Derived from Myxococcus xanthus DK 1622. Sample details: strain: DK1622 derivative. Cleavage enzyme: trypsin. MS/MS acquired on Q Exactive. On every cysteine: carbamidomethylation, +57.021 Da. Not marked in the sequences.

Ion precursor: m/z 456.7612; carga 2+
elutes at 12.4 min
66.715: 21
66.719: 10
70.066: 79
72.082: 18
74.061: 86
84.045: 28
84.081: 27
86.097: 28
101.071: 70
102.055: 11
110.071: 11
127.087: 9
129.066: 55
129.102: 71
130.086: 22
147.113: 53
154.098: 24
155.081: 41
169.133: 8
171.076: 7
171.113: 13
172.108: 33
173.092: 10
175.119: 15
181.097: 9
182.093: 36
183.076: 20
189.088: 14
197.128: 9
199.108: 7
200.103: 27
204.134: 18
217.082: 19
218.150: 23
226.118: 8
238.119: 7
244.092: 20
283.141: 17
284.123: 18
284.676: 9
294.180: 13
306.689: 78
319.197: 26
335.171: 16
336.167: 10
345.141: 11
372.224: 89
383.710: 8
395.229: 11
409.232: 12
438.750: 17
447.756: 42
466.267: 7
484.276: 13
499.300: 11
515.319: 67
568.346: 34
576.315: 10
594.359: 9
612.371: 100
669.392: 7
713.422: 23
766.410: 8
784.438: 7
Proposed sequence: QATPPVTAK - 0.99
Formula: C40H69N11O13; Explained intensity: 68%; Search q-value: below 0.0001; Taxon: Myxococcus xanthus; Precursor neutral mass: 911.508 Da
Identified fragments: Imm-P at 70.066 | Imm-V at 72.082 | Imm-T at 74.061 | Imm-Q-NH3 at 84.045 | Imm-K-NH3 at 84.081 | a1 at 101.071 | y1-H2O at 129.102 | y1-NH3 at 130.086 | y1 at 147.113 | internal AT-H2O at 155.081 | internal PV-CO at 169.133 | internal TP-CO at 171.113 | a2 at 172.108 | internal AT at 173.092 | internal TP-H2O at 181.097 | b2-H2O at 182.093 | b2-NH3 at 183.076 | internal PV at 197.128 | internal TP at 199.108 | b2 at 200.103 | y2 at 218.150 | b3-H2O at 283.141 | b3-NH3 at 284.123 | internal PPV at 294.180 | y6++ at 306.689 | y3 at 319.197 | internal TPPV at 395.229 | p-H2O++ at 447.756 | internal PPVTA at 466.267 | y5 at 515.319 | b6-H2O at 576.315 | y6-H2O at 594.359 | y6 at 612.371 | y7 at 713.422 | b8 at 766.410
Another precursor seems to contribute: GADTPVPAGK/2 at m/z 456.74, with b2 at 129.066 | y2 at 204.134 | b3 at 244.092 | b4 at 345.141 | y4 at 372.224 | y6 at 568.346 | y7 at 669.392